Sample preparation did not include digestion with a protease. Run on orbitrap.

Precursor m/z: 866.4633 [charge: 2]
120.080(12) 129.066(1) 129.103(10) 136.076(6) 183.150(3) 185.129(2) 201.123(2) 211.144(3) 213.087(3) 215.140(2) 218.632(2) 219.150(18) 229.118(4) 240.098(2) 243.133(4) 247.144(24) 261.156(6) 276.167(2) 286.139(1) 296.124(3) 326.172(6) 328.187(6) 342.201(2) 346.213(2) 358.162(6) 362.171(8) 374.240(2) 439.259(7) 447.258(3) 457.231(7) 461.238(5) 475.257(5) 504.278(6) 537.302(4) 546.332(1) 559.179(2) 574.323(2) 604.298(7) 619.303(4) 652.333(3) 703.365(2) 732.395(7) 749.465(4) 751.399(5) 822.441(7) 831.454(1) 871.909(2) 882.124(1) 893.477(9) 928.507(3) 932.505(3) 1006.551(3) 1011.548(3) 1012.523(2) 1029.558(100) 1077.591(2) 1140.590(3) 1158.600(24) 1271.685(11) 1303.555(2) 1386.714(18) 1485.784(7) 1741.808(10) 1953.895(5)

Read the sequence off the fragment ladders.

Neutral mass 1730.912 Da (precursor m/z 866.4633, 2+).

Take water plus a proton (19.018) as the start and read the y series from the C-terminus:
y2 276.167: +257.149 = a gap (could be E + K, or R + T, in either order)
y4 504.278: +228.111 = a gap (could be D + L/I, or E + V, or M + P, in either order)
y5 619.303: +115.025 = D
y6 732.395: +113.092 = L/I
y7 831.454: +99.059 = V
y8 932.505: +101.051 = T
y9 1029.558: +97.053 = P
y10 1158.600: +129.042 = E
y11 1271.685: +113.085 = L/I
y12 1386.714: +115.029 = D
y13 1485.784: +99.070 = V
Remaining mass between the last y ion and MH+: 246.14 = a gap (could be F + V, in either order)

We read the b series from the N-terminus, starting from a proton (1.007):
b2 247.144: +246.137 = a gap (could be F + V, in either order)
b3 346.213: +99.069 = V
b4 461.238: +115.025 = D
b5 574.323: +113.085 = L/I
b6 703.365: +129.042 = E

So far the sequence reads <gap 246.137>VDLEPTVLD<gap 228.111><gap 257.149>, with masses in place of the unread parts. L = Leu or Ile.

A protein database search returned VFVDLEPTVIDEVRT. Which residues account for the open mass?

246.137 Da is VF, whose residues add up to 246.137.
228.111 Da is EV, whose residues add up to 228.111.
257.149 Da is RT, whose residues add up to 257.149.
Its calculated mass is 1730.909 Da, and the precursor gives 1730.912.

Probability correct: 99%
Labelled peaks:
* 120.080 = imm. F
* 201.123 = internal-TV
* 215.140 = internal-LE-CO
* 219.150 = a2+
* 229.118 = internal-DL
* 243.133 = internal-LE
* 247.144 = b2+
* 276.167 = y2+
* 328.187 = internal-VDL
* 346.213 = b3+
* 358.162 = internal-DLE
* 362.171 = internal-FVD
* 457.231 = internal-VDLE
* 461.238 = b4+
* 475.257 = internal-FVDL
* 504.278 = y4+
* 546.332 = a5+
* 574.323 = b5+
* 619.303 = y5+
* 703.365 = b6+
* 732.395 = y6+
* 831.454 = y7+
* 932.505 = y8+
* 1011.548 = y9-H2O+
* 1012.523 = y9-NH3+
* 1029.558 = y9+
* 1140.590 = y10-H2O+
* 1158.600 = y10+
* 1271.685 = y11+
* 1386.714 = y12+
* 1485.784 = y13+